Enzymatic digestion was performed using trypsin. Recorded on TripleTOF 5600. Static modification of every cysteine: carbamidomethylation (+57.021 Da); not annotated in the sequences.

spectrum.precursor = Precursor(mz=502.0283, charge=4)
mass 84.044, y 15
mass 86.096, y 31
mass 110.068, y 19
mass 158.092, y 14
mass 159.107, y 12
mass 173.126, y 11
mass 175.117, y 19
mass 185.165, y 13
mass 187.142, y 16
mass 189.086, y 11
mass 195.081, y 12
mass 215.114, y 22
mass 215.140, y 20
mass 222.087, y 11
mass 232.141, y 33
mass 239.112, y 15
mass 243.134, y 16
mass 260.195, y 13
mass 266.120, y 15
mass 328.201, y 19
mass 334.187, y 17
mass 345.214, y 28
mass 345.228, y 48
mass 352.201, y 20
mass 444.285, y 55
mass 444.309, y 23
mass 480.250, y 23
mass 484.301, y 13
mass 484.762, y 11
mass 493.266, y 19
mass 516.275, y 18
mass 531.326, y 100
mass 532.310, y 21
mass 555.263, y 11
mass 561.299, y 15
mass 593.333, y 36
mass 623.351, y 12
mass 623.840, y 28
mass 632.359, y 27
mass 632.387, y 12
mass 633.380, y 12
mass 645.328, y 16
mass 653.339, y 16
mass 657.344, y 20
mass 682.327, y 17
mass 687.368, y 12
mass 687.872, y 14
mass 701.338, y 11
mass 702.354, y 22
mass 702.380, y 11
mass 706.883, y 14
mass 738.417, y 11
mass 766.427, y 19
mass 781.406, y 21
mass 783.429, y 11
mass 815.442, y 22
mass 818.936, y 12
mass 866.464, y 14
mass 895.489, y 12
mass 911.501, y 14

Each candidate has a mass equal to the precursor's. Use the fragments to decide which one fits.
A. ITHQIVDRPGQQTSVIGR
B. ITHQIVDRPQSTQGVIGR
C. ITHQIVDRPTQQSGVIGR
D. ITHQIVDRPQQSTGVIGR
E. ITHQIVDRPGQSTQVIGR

Best fit: A
Matched b and y ions per candidate: 14 for A, 11 for B, 11 for C, 12 for D and 12 for E.

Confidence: 99%
What each peak is: 84.044: imm Q-NH3, 86.096: imm L/I, 158.092: y1-NH3, 175.117: y1, 187.142: a2, 189.086: internal-TS, 215.114: y2-NH3, 215.140: b2, 232.141: y2, 239.112: internal-TH, 328.201: y3-NH3, 334.187: b3-H2O, 345.228: y3, 352.201: b3, 444.285: y4, 480.250: b4, 531.326: y5, 593.333: b5, 623.351: b11 2+, 657.344: y12 2+, 687.368: b12 2+, 687.872: b12 2+ iso1, 706.883: y13 2+, 781.406: b14 2+, 818.936: y15-NH3 2+